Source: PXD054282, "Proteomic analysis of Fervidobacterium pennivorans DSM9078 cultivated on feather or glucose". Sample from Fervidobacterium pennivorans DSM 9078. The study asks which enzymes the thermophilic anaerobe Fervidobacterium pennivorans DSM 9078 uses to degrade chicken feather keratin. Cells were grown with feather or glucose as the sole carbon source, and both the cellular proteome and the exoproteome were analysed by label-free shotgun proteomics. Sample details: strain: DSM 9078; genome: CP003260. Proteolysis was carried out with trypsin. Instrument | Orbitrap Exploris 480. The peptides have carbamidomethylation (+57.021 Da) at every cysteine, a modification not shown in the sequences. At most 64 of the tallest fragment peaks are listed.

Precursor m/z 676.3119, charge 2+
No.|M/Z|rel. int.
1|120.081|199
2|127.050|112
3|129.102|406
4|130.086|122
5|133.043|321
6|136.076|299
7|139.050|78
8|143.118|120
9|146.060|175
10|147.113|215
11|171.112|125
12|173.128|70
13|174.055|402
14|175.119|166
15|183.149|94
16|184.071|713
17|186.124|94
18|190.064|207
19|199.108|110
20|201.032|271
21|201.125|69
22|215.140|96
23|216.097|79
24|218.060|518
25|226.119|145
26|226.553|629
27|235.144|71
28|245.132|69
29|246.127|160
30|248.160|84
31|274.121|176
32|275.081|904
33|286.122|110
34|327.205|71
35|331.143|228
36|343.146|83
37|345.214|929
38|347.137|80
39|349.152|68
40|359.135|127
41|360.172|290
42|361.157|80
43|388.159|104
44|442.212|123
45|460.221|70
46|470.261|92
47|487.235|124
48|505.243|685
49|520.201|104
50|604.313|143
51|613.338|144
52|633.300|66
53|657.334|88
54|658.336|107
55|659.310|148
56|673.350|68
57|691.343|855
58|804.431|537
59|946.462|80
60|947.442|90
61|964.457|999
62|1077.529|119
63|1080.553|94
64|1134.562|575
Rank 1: GCGLCISVCPTK - 99%
Mods: only the fixed ones
Molecular formula: C54H94N16O18S3
Theoretical neutral mass: 1350.6094 Da
Precursor error: -0.1 ppm
Backbone bonds with an ion: 10 of 11
Protein match: NADH:ubiquinone oxidoreductase chain I-like protein (Ferpe_0348, H9UAE6)
Neutral mass: 1350.609 Da
Residues whose order the peaks leave open: G1-C2
Matched peaks: [(129.102, "y1-H2O+"), (130.086, "y1-NH3+"), (133.043, "C(cam) immonium"), (143.118, "internal-GL-CO"), (147.113, "y1+"), (171.112, "internal-GL"), (173.128, "internal-IS-CO"), (190.064, "a2+"), (199.108, "internal-PT"), (201.125, "internal-IS"), (218.060, "b2+"), (246.127, "internal-LC-CO"), (248.160, "y2+"), (274.121, "internal-LC"), (275.081, "b3+"), (327.205, "y3-H2O+"), (331.143, "internal-CGL"), (345.214, "y3+"), (347.137, "internal-SVC"), (359.135, "internal-CPT"), (360.172, "a4+"), (388.159, "b4+"), (460.221, "internal-CISV"), (487.235, "y4-H2O+"), (505.243, "y4+"), (604.313, "y5+"), (691.343, "y6+"), (804.431, "y7+"), (946.462, "y8-H2O+"), (947.442, "y8-NH3+"), (964.457, "y8+"), (1077.529, "y9+"), (1134.562, "y10+")]